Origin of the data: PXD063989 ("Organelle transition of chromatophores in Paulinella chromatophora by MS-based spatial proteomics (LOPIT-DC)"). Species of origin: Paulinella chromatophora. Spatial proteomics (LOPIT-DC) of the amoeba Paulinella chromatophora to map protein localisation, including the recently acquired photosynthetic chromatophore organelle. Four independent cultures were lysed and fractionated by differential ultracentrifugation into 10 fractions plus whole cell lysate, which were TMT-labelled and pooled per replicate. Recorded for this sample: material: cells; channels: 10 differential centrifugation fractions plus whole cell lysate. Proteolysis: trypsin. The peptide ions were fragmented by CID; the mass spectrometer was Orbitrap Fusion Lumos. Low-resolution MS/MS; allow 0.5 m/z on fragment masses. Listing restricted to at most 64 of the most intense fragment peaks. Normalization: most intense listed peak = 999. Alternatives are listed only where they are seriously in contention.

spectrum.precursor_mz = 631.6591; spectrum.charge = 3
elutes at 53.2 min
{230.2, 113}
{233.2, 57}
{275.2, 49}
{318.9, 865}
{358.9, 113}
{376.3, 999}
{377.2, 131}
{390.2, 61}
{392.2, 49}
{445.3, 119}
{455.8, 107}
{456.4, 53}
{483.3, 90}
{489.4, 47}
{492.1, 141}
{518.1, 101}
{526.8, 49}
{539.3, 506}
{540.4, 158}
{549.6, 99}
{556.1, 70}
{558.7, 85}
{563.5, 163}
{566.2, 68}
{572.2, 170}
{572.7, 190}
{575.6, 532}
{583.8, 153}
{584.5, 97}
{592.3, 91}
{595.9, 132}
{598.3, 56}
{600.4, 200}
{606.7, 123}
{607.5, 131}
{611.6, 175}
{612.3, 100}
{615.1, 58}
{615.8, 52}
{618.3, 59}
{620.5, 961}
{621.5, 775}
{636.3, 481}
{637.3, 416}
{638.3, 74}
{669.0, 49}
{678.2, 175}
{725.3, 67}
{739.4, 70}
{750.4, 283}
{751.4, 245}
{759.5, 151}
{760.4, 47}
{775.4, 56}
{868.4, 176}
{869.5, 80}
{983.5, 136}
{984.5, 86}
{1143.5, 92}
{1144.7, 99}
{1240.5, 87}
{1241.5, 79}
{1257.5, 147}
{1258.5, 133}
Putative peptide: SK(+229.16)FFEDC(+57.02)NPYK(+229.16) 99%
Modified residues: a TMT 6/10/11-plex tag on K2, carbamidomethylation on C7 and a TMT 6/10/11-plex tag on K11
Formula: C81[13C]8H131N17[15N]2O24S
Cleavages seen: 9 of 10
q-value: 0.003
Neutral mass: 1891.955 Da
Matched peaks:
y1 376.3
y2 539.3
y3 636.3
y3++ 318.9
y4 750.4
y5++ 455.8
b2 445.3
b3 592.3
b4 739.4
b5 868.4
b6 983.5
b6++ 492.1
b7 1143.5
b7++ 572.7
b8 1257.5
b9++ 678.2
b10++ 759.5
y3-H2O 618.3
b6-H2O++ 483.3
b8-NH3 1240.5
b8-H2O++ 620.5
b9-H2O++ 669.0
y1 isotope 377.2
y2 isotope 540.4
b5 isotope 869.5
b6 isotope 984.5
b8-NH3 isotope 1241.5
b8 isotope 1258.5